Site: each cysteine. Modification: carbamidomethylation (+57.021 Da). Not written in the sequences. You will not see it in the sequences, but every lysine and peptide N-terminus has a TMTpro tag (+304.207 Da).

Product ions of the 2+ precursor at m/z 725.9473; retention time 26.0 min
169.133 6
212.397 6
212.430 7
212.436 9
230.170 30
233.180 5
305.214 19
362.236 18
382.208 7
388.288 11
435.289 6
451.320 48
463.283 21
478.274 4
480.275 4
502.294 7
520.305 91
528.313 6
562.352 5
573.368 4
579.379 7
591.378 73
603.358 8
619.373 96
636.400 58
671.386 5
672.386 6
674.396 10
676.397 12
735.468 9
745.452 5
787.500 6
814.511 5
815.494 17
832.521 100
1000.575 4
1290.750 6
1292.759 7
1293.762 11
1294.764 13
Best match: GTGVPVGQK
Confidence in the match: 99%
Modified residues: only the fixed ones | Theoretical neutral mass: 1449.8801 Da | Mass error: -0.0 ppm | Bond coverage: 8 of 8 | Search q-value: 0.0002 | Protein: Neurotrimin (Ntm, Q62718) | Location: 230-238 | Protein's organism: Rattus norvegicus | Precursor neutral mass: 1449.880 Da
Interpreted peaks:
* 305.214 = whole tag
* 362.236 = b1
* 382.208 = int. PVGQ
* 435.289 = a2
* 451.320 = y1
* 463.283 = b2
* 502.294 = b3-H2O
* 520.305 = b3
* 562.352 = y2-NH3
* 579.379 = y2
* 591.378 = a4
* 619.373 = b4
* 636.400 = y3
* 735.468 = y4
* 787.500 = a6
* 815.494 = b6
* 832.521 = y5
* 1000.575 = b8

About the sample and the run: Biological source: Rattus norvegicus. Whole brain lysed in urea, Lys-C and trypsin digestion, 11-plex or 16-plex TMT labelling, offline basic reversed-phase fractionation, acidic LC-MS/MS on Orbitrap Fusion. Conditions of this sample: material: whole brain. Enzyme used for proteolysis: trypsin. Acquisition details: instrument Orbitrap Fusion, fragmentation HCD.